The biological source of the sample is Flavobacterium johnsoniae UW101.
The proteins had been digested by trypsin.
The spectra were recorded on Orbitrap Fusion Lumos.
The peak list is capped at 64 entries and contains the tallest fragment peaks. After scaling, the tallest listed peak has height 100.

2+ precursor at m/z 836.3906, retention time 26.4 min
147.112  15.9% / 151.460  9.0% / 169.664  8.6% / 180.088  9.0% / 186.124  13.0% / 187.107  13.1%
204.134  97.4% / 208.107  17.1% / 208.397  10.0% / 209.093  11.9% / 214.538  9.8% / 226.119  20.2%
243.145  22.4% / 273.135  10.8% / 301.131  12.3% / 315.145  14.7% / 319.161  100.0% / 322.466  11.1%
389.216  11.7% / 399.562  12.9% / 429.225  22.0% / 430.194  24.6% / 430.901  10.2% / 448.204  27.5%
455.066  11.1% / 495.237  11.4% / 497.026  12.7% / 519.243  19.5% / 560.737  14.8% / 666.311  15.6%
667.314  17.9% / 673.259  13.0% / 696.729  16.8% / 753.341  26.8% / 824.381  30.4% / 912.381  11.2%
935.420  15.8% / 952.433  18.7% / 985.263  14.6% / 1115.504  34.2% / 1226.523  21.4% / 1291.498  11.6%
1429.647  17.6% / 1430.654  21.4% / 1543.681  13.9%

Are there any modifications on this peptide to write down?
Negative.

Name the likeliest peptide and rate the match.
KNWQYQASFAEDGK
Confidence: almost certain, 99%
Next best: -

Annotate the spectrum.
147.11 -> y_1 | 186.12 -> y_2-H2O | 187.11 -> y_2-NH3 | 204.13 -> y_2 | 226.12 -> b_2-NH3 | 243.15 -> b_2 | 273.14 -> int NW-CO | 301.13 -> int NW | 315.15 -> int WQ | 319.16 -> y_3 | 429.23 -> b_3 | 430.19 -> y_4-H2O | 448.20 -> y_4 | 519.24 -> y_5 | 666.31 -> y_6 | 753.34 -> y_7 | 824.38 -> y_8 | 935.42 -> y_9-NH3 | 952.43 -> y_9 | 1115.50 -> y_10 | 1226.52 -> y_11-NH3 | 1429.65 -> y_12 | 1430.65 -> y_12 isotope | 1543.68 -> y_13